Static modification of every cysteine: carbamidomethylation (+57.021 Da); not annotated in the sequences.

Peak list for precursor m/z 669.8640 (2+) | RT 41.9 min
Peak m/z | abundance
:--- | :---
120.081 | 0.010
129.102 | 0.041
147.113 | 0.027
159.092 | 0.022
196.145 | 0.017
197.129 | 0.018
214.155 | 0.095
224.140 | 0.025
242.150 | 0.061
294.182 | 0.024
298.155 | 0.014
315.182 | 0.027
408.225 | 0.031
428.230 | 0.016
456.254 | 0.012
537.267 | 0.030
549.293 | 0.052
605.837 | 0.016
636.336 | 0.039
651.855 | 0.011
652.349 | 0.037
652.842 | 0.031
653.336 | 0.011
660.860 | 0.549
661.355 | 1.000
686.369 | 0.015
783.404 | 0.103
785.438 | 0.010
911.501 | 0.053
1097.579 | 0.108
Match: QIWKFVENFK
Confidence: secure, 99%
Mods: none
Calculated mass: 1337.7132 Da
Precursor mass error: +0.2 ppm
Peaks accounted for: 120.081 = imm(F); 129.102 = y1-H2O; 147.113 = y1; 159.092 = imm(W); 214.155 = a2; 224.140 = b2-H2O; 242.150 = b2; 294.182 = y2; 315.182 = internal WK; 408.225 = y3; 428.230 = b3; 456.254 = y7++; 537.267 = y4; 549.293 = y8++; 605.837 = y9++; 636.336 = y5; 660.860 = precursor-H2O++; 661.355 = precursor-NH3++; 686.369 = b5-NH3; 783.404 = y6; 785.438 = b6-NH3; 911.501 = y7; 1097.579 = y8

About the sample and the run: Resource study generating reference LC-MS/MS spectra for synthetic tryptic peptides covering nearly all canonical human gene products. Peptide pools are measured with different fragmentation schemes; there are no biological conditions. Sample conditions: run type: standard. MS/MS fragmentation: HCD. Material: synthetic peptides.